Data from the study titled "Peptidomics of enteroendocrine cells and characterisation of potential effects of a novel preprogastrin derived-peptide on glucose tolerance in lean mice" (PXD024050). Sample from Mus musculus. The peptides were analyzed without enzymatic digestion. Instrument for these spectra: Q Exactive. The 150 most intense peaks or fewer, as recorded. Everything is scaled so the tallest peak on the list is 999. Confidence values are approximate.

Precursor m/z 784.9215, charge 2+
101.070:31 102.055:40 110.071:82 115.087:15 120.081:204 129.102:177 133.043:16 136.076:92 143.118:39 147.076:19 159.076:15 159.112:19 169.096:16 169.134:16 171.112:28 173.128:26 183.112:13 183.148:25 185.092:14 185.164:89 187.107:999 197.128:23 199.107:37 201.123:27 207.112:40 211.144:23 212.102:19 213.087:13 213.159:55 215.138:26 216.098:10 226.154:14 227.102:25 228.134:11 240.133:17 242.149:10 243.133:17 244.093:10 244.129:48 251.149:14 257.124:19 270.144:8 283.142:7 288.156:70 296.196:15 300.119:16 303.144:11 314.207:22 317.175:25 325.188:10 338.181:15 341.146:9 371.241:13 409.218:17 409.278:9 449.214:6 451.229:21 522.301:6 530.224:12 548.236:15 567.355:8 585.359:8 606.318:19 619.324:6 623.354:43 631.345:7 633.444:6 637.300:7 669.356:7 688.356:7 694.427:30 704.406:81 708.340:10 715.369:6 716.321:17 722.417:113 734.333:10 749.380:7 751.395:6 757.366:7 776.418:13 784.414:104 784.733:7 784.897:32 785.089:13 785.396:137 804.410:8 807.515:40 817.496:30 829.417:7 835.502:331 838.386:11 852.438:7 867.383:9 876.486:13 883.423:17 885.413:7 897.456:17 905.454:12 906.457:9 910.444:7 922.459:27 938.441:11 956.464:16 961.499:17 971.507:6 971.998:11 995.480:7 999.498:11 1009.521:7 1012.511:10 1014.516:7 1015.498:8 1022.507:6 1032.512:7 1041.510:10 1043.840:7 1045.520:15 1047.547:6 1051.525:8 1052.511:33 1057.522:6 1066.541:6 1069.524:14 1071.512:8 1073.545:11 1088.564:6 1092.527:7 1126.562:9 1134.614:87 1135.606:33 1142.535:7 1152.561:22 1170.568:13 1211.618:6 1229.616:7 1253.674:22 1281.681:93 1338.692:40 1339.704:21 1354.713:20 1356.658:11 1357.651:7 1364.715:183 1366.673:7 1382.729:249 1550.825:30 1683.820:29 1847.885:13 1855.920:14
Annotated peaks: y2 +PA at 187.11 | y3 +T at 288.16 | y7 at 734.33 | y10 +SHL at 1071.51 | y11 +A at 1142.54 | b2 +LV at 213.16 | b3 +T at 314.21 | b6 +LAS at 585.36 | b7 +H at 722.42 | b8 +L at 835.50 | b11 +PSD at 1134.61 | b12 +F at 1281.68 | b13 +T at 1382.73 | y2-H2O at 169.10 | y3-H2O at 270.14 | y7-H2O at 716.32 | b3-H2O at 296.20 | b4-H2O at 409.28 | b7-H2O at 704.41 | b8-H2O at 817.50 | b13-H2O at 1364.72 | a2 at 185.16 | a7 at 694.43 | int(AS) at 159.08 | int(TP-CO) at 171.11 | int(VT-CO) at 173.13 | int(VT-H2O) at 183.11 | int(LP-CO) at 183.15 | int(PS) at 185.09 | int(TL-H2O) at 197.13 | int(TP) at 199.11 | int(VT) at 201.12 | int(LP) at 211.14 | int(TL) at 215.14 | int(HL) at 251.15 | int(PSD) at 300.12 | int(SHL) at 338.18 | int(LASH) at 409.22 | int(PSDFT) at 548.24 | Imm-H at 110.07 | Imm-F at 120.08
What it could be:
1. LVTLASHLPSDFTPA [99%]
Calculated monoisotopic mass: 1567.8246 Da
Precursor mass error: +2.4 ppm
Intensity explained: 61%
Protein: Hemoglobin subunit alpha (HBA, P01966)
Residues: 107-121
Order not fixed by the main ion series: L1-V2, P9-D11, P14-A15